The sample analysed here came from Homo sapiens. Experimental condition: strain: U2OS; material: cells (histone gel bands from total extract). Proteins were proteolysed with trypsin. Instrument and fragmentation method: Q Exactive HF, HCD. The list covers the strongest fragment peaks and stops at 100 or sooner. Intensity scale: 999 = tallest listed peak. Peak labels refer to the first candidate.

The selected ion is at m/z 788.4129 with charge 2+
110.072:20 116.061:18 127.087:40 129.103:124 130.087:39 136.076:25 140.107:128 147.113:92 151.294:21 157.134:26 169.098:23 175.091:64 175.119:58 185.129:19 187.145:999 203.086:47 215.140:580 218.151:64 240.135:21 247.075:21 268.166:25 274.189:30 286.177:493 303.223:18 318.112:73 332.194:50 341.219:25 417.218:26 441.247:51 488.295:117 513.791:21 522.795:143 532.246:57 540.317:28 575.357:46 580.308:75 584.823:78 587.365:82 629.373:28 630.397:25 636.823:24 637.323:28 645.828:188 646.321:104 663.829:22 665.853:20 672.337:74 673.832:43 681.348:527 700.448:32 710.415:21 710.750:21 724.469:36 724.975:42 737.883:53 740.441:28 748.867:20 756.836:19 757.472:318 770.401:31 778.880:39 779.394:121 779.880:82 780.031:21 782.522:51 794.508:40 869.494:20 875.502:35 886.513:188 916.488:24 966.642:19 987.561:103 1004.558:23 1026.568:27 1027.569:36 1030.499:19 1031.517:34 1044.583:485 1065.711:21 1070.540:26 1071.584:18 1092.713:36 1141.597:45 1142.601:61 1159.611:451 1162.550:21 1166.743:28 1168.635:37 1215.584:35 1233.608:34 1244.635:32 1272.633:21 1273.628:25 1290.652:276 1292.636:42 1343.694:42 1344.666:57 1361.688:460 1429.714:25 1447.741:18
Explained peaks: 147.113 (y1 +K) | 332.194 (y3 +GQ) | 488.295 (y4 +R) | 587.365 (y5 +V) | 700.448 (y6 +L) | 757.472 (y7 +G) | 886.513 (y8 +E) | 987.561 (y9 +T) | 1044.583 (y10 +G) | 522.795 (y10++) | 1159.611 (y11 +D) | 580.308 (y11++) | 1290.652 (y12 +M) | 645.828 (y12++) | 1361.688 (y13 +A) | 681.348 (y13++) | 737.883 (y14++ +I) | 215.140 (b2 +TI) | 286.177 (b3 +A) | 417.218 (b4 +M) | 532.246 (b5 +D) | 1244.635 (b12) | 1429.714 (b14 +GQ) | 129.103 (y1-H2O) | 130.087 (y1-NH3) | 740.441 (y7-NH3) | 869.494 (y8-NH3) | 1026.568 (y10-H2O) | 513.791 (y10-H2O++) | 1141.597 (y11-H2O) | 1272.633 (y12-H2O) | 1273.628 (y12-NH3) | 636.823 (y12-H2O++) | 1344.666 (y13-NH3) | 672.337 (y13-H2O++) | 268.166 (b3-H2O) | 187.145 (a2) | 157.134 (int. IA-CO) | 175.091 (int. AM-CO) | 185.129 (int. IA) | 203.086 (int. AM) | 247.075 (int. MD) | 318.112 (int. AMD) | 637.323 (y12-H2O++ M+1) | 1142.601 (y11-H2O M+1)
Best hit: TIAMDGTEGLVRGQK, probability 99%
Elemental formula: C65H114N20O23S
Calculated monoisotopic mass: 1574.8086 Da
Precursor mass error: +1.7 ppm
Share of listed intensity explained: 77%
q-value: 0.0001
Source protein: ATP synthase F(1) complex subunit beta, mitochondrial (ATP5F1B, P06576)
Taxon: Homo sapiens
Order not shown by the fragments: G13-Q14